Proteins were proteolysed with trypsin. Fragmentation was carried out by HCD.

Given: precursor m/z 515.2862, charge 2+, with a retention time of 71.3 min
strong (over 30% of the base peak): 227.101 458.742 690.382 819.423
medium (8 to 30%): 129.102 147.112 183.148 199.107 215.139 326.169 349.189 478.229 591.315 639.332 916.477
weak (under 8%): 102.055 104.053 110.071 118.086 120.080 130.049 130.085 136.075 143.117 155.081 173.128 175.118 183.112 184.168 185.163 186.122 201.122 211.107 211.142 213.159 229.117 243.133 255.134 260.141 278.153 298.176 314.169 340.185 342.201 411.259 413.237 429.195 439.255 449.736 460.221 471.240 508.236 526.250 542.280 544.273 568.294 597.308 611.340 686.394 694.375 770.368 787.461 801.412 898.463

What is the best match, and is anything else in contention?
  LPEVIEAMK: 99%

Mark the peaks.
458.74 y8++, 819.42 y7, 690.38 y6, 227.10 int(PE), 916.48 y8, 591.32 y5, 199.11 int(PE-CO), 326.17 int(PEV), 147.11 y1, 129.10 y1-H2O, 183.15 a2, 478.23 y4, 639.33 int(PEVIEA), 349.19 y3, 215.14 int(IE-CO), 439.26 b4, 130.09 y1-NH3, 211.14 b2, 278.15 y2, 413.24 int(VIEA), 102.06 immonium E, 340.19 b3, 801.41 y7-H2O, 201.12 int(EV-CO), 449.74 y8-H2O++, 104.05 immonium M, 314.17 int(IEA), 460.22 y4-H2O, 568.29 int(PEVIE), 411.26 a4, 243.13 int(IE), 342.20 int(EVI), 213.16 int(VI), 185.16 int(VI-CO), 229.12 int(EV), 471.24 int(EVIE), 898.46 y8-H2O, 211.11 int(EV-H2O), 260.14 y2-H2O